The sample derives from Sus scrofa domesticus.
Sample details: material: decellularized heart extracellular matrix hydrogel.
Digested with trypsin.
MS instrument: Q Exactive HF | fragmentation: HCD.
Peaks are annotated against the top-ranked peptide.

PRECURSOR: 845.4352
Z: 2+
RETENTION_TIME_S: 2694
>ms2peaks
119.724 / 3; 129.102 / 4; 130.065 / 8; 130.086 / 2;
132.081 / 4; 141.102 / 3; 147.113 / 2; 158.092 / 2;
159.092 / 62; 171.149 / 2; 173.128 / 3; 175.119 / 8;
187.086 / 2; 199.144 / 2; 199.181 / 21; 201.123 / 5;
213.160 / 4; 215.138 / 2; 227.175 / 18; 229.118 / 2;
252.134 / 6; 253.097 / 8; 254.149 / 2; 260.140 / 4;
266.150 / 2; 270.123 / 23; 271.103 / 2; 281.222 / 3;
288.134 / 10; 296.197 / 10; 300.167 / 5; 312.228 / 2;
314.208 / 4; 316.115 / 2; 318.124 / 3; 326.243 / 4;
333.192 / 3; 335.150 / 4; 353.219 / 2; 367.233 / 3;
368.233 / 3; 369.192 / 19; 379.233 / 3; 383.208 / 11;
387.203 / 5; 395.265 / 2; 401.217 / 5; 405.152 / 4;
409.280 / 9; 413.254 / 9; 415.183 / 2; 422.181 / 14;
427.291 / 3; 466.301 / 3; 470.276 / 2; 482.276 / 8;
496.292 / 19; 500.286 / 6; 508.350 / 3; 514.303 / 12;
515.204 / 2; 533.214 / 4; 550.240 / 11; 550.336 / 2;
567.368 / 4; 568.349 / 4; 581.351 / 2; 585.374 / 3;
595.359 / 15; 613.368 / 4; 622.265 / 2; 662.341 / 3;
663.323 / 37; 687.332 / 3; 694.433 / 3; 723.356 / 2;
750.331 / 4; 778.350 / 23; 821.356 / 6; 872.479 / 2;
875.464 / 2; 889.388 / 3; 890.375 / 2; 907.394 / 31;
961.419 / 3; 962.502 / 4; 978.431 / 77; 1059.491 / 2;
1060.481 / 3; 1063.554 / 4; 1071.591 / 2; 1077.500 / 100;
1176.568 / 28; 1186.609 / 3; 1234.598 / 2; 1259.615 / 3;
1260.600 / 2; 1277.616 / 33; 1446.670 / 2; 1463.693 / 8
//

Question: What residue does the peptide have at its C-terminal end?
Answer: Arginine, symbol R.

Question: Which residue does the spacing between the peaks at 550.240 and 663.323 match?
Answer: The gap comes to 113.083. The residue that fits is leucine or isoleucine (L/I), residue mass 113.084.

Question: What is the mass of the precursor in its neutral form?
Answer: 1688.856 Da, the result of (m/z minus 1.00728) times 2.

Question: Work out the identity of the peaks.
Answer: 175.119 (y1) | 335.150 (y2) | 422.181 (y3) | 550.240 (y4) | 663.323 (y5) | 778.350 (y6) | 907.394 (y7) | 978.431 (y8) | 1077.500 (y9) | 1176.568 (y10) | 1277.616 (y11) | 1463.693 (y12) | 227.175 (b2) | 413.254 (b3) | 514.303 (b4) | 613.368 (b5) | 158.092 (y1-NH3) | 318.124 (y2-NH3) | 405.152 (y3-NH3) | 533.214 (y4-NH3) | 889.388 (y7-H2O) | 890.375 (y7-NH3) | 1059.491 (y9-H2O) | 1060.481 (y9-NH3) | 1259.615 (y11-H2O) | 1260.600 (y11-NH3) | 1446.670 (y12-NH3) | 496.292 (b4-H2O) | 595.359 (b5-H2O) | 694.433 (b6-H2O) | 199.181 (a2) | 585.374 (a5) | 171.149 (internal VV-CO) | 173.128 (internal TV-CO) | 199.144 (internal VV) | 201.123 (internal TV) | 229.118 (internal DI) | 260.140 (internal WT-CO) | 270.123 (internal WT-H2O) | 288.134 (internal WT) | 316.115 (internal AED) | 369.192 (internal WTV-H2O) | 383.208 (internal LWT-H2O) | 387.203 (internal WTV) | 401.217 (internal LWT) | 415.183 (internal VAED) | 500.286 (internal LWTV) | 159.092 (immonium W)

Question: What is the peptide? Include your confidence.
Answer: LLWTVVAEDIQSC[+57.0215]R
Certainty: 0.99

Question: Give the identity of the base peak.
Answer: m/z 1077.500 is identified as y9, representing the last 9 residues (VAEDIQSCR), charge 1+.

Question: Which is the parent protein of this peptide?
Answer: Titin (A0A480SN35), residues 15292 to 15305; it is shared, with other genes numbering 19.